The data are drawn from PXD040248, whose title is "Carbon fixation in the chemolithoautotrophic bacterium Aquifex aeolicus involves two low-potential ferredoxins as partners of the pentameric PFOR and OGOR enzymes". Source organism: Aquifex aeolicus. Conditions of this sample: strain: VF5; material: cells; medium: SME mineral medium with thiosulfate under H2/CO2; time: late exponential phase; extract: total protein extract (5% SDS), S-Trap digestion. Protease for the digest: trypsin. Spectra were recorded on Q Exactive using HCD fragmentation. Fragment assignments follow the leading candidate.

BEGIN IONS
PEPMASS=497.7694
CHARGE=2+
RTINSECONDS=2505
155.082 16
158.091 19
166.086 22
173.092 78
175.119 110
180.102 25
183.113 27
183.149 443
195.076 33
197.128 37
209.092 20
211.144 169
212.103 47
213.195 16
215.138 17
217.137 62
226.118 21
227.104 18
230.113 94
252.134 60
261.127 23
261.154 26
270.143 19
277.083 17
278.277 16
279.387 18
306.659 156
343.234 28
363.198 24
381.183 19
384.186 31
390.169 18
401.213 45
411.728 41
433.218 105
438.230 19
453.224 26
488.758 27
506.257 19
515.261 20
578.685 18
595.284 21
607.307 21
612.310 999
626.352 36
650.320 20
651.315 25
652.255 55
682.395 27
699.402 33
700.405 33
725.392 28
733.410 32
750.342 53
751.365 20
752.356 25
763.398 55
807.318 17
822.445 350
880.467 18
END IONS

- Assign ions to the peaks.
  175.119 (y1), 401.213 (y3), 515.261 (y4), 612.310 (y5), 306.659 (y5++), 725.392 (y6), 363.198 (y6++), 822.445 (y7), 411.728 (y7++), 173.092 (b2), 270.143 (b3), 158.091 (y1-NH3), 384.186 (y3-NH3), 595.284 (y5-NH3), 155.082 (b2-H2O), 252.134 (b3-H2O), 488.758 (precursor-H2O++), 183.149 (internal-PI-CO), 209.092 (internal-PE-H2O), 211.144 (internal-PI), 212.103 (internal-PN), 227.104 (internal-PE)

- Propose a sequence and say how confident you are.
  ATPIPNPER
Probability correct: 99%
Competing matches: n/a

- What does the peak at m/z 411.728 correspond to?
  The signal at m/z 411.728 corresponds to y7++, namely the last 7 residues (PIPNPER), charge 2+.

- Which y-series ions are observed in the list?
  y1, y3, y4, y5, y6 and y7.